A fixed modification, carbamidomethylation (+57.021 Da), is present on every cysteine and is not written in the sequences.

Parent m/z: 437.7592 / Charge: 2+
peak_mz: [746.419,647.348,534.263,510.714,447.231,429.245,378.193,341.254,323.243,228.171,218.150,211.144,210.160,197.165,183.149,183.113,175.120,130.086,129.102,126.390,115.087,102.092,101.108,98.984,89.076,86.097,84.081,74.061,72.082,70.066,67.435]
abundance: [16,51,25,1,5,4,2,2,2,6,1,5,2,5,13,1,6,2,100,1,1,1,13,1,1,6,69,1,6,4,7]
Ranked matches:
#1 KVISSANR (confidence 99%)
Formula: C36H67N13O12
Calculated mass: 873.5032 Da
Bond coverage: 5 of 7
Protein: Large ribosomal subunit protein uL2 (RPL8, P62917)
Protein positions: 156-163
Order taken from the database: S5-N7
Marked peaks: 72.082 Imm-V, 84.081 Imm-K-NH3, 86.097 Imm-L/I, 101.108 a1+, 175.120 y1+, 210.160 b2-H2O+, 211.144 b2-NH3+, 228.171 b2+, 323.243 b3-H2O+, 341.254 b3+, 429.245 parent-NH3++, 447.231 y4+, 534.263 y5+, 647.348 y6+, 746.419 y7+

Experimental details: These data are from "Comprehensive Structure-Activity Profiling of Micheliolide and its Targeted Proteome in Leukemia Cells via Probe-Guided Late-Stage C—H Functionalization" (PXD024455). Taxon: Homo sapiens. The sample: strain: M9-ENL1; material: cell lysate; extract: neutravidin pull-down with biotinylated micheliolide probe. The digesting enzyme was trypsin. Spectra were acquired by HCD fragmentation; the instrument was Q Exactive Plus.